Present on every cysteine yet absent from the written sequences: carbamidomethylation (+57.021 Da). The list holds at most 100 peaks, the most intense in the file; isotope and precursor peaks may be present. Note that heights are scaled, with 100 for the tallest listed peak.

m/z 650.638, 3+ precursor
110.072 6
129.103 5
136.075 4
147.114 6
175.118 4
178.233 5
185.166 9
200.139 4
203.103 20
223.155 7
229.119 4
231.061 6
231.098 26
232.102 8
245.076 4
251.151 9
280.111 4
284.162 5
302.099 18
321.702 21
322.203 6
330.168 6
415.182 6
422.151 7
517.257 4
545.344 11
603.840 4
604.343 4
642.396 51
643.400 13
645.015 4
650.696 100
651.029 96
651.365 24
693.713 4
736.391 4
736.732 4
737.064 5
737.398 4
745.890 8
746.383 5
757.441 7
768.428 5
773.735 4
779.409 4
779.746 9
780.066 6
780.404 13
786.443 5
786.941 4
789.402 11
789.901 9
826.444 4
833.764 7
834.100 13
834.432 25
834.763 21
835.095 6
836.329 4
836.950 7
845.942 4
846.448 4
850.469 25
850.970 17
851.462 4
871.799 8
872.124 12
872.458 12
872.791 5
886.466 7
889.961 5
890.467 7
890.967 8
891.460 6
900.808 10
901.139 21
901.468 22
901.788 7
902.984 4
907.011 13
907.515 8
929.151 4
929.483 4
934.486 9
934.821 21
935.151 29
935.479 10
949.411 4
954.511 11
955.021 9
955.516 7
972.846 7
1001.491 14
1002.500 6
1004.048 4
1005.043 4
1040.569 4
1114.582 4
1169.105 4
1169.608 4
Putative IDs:
1. DDAICFNIDEDPGTVLR (confident, 99%)
Modifications: only the fixed ones | Molecular formula: C82H128N22O31S | Explained intensity: 17% | Order not shown by the fragments: C5-N7, E10-D11, G13-L16
Fragment annotation:
  175.118 y1
  545.344 y5
  642.396 y6
  321.702 y6^2
  886.466 y8
  1001.491 y9
  1114.582 y10
  231.061 b2
  302.099 b3
  415.182 b4
  836.329 b7
  949.411 b8
  422.151 int(CFN)
  322.203 y6^2+i
  643.400 y6+i
  1002.500 y9+i

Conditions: Proteolysis: trypsin. Tandem mass spectra were obtained on Orbitrap Fusion Lumos by means of HCD fragmentation.